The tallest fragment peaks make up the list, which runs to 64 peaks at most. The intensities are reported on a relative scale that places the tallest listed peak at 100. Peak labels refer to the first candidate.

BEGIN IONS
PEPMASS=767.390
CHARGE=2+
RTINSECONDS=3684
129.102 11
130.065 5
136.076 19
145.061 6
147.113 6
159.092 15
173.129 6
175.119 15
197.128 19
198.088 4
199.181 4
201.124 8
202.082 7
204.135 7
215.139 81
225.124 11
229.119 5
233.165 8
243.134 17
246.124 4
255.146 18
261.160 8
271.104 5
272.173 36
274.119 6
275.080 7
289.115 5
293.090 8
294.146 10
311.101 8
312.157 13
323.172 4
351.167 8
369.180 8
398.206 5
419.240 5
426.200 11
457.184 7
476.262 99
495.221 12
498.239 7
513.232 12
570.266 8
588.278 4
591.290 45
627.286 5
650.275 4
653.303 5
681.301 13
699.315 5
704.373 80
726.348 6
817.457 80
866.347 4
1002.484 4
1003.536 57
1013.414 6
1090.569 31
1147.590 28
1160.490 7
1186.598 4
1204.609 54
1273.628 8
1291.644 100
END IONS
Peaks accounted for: y1 +R at 175.119, y2 +P at 272.173, y3 +F at 419.240, y4 +G at 476.262, y5 +D at 591.290, y6 +L at 704.373, y7 +L at 817.457, y8 +W at 1003.536, y9 +S at 1090.569, y10 +G at 1147.590, y11 +G at 1204.609, y12 +S at 1291.644, b2 +EL at 243.134, y2-NH3 at 255.146, y11-H2O at 1186.598, y12-H2O at 1273.628, b2-H2O at 225.124, b3-H2O at 312.157, b4-H2O at 369.180, b5-H2O at 426.200, b6-H2O at 513.232, b7-H2O at 699.315, a2 at 215.139, int SG at 145.061, int LS-CO at 173.129, int LS at 201.124, int SGG at 202.082, int LD at 229.119, int SW-CO at 246.124, int SW at 274.119, int SGGS at 289.115, imm W at 159.092
Ranked matches:
1. ELSGGSWLLDGFPR (high, 99%)
Modifications: none
Chemical formula: C70H104N18O21
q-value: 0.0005
Neutral mass: 1532.765 Da
Order not shown by the fragments: E1-L2

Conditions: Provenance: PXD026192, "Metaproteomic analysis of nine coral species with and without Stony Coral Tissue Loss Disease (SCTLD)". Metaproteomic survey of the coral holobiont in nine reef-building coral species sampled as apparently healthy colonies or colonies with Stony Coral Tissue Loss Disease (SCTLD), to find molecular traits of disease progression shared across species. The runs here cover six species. The sample: organism: Meandrina meandrites; material: coral nubbin (tissue with skeleton). Digestion was done with trypsin. Recorded on Orbitrap Fusion Lumos.